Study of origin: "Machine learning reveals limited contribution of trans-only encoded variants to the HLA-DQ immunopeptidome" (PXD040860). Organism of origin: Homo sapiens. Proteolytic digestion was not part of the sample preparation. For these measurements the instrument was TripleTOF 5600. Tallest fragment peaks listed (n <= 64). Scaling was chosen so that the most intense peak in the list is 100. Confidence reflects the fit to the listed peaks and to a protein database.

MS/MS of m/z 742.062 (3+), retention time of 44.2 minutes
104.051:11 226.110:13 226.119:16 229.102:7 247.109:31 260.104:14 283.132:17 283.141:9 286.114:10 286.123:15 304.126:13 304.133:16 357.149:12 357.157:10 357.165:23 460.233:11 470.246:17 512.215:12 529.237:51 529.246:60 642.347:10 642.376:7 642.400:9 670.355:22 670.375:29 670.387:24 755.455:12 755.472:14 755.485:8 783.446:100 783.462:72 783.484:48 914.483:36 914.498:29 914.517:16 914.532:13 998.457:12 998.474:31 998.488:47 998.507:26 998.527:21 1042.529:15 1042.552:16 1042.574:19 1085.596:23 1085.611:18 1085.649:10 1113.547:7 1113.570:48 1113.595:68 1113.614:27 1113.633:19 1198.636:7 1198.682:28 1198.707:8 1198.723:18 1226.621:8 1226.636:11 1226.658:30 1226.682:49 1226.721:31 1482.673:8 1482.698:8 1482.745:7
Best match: RMATPLLMQALPMGALPQGPM, almost certain
PTMs: none; Backbone bonds with an ion: 11 of 20; Source protein: HLA class II histocompatibility antigen gamma chain (CD74, P04233); Organism: Homo sapiens; Precursor neutral mass: 2223.164 Da
Fragment ions: 104.051 (Imm-M), 229.102 (y2-H2O), 247.109 (y2), 260.104 (int MGA), 283.141 (int PQG), 286.123 (y3-H2O), 304.133 (y3), 357.157 (int PMGA), 460.233 (b4), 470.246 (int PMGAL), 512.215 (y5-NH3), 529.246 (y5), 642.347 (y6), 642.376 (a6), 670.375 (b6), 755.455 (a7), 783.462 (b7), 914.498 (b8), 998.474 (y10), 1042.552 (b9), 1085.596 (a10), 1113.595 (b10), 1198.682 (a11), 1226.682 (b11)